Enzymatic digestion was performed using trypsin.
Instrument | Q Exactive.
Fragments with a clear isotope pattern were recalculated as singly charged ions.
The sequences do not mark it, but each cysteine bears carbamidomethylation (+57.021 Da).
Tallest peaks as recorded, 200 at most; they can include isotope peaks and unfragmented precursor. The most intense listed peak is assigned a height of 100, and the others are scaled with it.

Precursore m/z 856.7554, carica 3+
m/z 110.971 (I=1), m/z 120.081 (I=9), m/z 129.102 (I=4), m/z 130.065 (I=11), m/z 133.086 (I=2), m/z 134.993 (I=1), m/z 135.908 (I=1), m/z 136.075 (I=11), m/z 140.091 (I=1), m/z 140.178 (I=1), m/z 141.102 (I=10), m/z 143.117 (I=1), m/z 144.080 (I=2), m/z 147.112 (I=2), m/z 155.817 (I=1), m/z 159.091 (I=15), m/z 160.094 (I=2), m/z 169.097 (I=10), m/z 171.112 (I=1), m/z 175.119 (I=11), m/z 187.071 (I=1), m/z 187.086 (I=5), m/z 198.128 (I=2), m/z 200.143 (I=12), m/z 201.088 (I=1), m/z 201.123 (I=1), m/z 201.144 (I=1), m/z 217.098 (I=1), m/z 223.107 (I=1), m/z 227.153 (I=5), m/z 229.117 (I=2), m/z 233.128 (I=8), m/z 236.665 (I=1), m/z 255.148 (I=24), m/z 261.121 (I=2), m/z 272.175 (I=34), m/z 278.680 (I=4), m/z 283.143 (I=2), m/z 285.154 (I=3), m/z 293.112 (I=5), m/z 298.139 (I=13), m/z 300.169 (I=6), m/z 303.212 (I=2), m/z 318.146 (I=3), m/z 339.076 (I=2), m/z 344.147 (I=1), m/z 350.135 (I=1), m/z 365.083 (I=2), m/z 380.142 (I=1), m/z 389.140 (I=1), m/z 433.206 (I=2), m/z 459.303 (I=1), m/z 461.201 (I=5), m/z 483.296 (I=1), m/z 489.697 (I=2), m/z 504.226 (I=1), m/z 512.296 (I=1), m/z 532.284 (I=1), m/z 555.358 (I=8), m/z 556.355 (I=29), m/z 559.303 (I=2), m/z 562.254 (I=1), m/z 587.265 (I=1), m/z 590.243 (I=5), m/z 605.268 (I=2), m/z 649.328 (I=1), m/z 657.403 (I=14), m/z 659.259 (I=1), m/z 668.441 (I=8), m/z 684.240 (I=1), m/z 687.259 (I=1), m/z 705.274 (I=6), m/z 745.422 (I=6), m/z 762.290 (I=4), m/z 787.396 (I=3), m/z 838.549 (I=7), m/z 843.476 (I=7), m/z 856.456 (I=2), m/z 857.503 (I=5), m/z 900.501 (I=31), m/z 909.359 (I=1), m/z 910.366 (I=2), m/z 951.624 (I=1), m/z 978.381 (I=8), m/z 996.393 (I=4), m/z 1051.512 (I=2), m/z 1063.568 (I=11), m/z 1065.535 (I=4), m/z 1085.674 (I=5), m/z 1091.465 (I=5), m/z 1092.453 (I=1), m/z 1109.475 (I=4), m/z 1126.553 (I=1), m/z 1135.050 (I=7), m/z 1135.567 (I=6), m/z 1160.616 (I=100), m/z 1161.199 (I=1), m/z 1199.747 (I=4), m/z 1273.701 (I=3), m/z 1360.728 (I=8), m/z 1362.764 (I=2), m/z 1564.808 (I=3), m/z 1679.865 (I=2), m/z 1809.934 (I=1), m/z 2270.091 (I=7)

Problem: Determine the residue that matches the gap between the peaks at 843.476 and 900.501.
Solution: Peak-to-peak difference 57.025; matches glycine (G), residue mass 57.021.

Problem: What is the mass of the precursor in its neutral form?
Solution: 2567.244 Da [(m/z − 1.00728) × 3].

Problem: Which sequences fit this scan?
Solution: WLPAEYEDGFSLPYGWTPGVKR, probability 99%

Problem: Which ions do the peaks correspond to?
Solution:
120.081,Imm-F
136.075,Imm-Y
141.102,internal PA-CO
159.091,Imm-W
160.094,Imm-W isotope
169.097,internal PA
175.119,y1
201.088,internal AE
201.123,internal SL
233.128,internal PY-CO
261.121,internal PY
272.175,a2
278.680,y5 2+
293.112,internal EY
298.139,internal PAE
300.169,b2
303.212,y2
318.146,internal PYG
459.303,y4
461.201,internal PAEY
532.284,y9 2+
556.355,y5
590.243,internal PAEYE
605.268,internal PYGWT
657.403,y6
705.274,internal PAEYED
843.476,y7
900.501,y8
1063.568,y9
1135.050,y20 2+
1160.616,y10
1273.701,y11
1360.728,y12
1564.808,y14
1679.865,y15

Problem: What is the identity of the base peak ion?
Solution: That's y10 at m/z 1160.616, in other words the last 10 residues (PYGWTPGVKR), charge 1+.

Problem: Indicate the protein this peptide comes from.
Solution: Myeloperoxidase (MPO, P05164), residues 198 to 219.

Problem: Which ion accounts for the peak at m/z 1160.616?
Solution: The annotation at m/z 1160.616 is y10, which stands for the last 10 residues (PYGWTPGVKR), charge 1+.

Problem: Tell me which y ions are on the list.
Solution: y1, y2, y4, y5, y6, y7, y8, y9, y10, y11, y12, y14, y15 and y20.